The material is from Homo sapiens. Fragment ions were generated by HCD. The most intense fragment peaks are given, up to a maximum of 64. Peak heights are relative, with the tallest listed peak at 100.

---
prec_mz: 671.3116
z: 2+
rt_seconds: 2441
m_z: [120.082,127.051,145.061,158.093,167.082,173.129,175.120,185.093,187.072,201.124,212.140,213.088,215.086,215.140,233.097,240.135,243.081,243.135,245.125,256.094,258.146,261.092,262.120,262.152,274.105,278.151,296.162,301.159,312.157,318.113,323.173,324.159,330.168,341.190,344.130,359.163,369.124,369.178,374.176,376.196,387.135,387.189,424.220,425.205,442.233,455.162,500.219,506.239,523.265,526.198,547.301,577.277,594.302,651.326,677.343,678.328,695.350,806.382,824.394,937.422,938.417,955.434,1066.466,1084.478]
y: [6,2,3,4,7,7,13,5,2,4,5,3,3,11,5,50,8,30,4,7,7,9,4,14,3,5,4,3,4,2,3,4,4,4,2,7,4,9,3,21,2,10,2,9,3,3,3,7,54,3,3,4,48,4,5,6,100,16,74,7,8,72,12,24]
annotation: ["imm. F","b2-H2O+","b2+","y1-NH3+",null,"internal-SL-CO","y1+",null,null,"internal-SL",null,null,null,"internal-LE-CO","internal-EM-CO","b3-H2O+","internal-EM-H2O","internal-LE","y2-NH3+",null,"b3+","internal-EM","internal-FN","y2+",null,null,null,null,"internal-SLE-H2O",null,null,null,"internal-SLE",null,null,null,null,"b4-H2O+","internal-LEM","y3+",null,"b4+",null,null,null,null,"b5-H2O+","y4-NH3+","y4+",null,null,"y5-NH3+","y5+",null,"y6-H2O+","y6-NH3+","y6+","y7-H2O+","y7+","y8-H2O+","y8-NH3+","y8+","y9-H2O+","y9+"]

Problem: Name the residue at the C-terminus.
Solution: Arginine, R.

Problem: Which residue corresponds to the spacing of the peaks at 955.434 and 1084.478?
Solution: Here the gap is 129.044, a match for glutamate (E) with its residue mass of 129.043.

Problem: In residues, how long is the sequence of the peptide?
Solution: 12 residues long.

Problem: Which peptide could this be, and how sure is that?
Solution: GSLEMETAFNSR
Match probability: 99%

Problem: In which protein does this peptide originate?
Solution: Synaptotagmin-16 (SYT16, Q17RD7), residues 303 to 314.

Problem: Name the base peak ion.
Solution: It is y6+ at m/z 695.350: the last 6 residues (TAFNSR), charge 1+.

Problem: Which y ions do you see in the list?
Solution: y1, y2, y3, y4, y5, y6, y7, y8 and y9.

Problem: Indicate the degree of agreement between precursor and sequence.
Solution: We calculate m/z 671.3088, so the error is +4.2 ppm.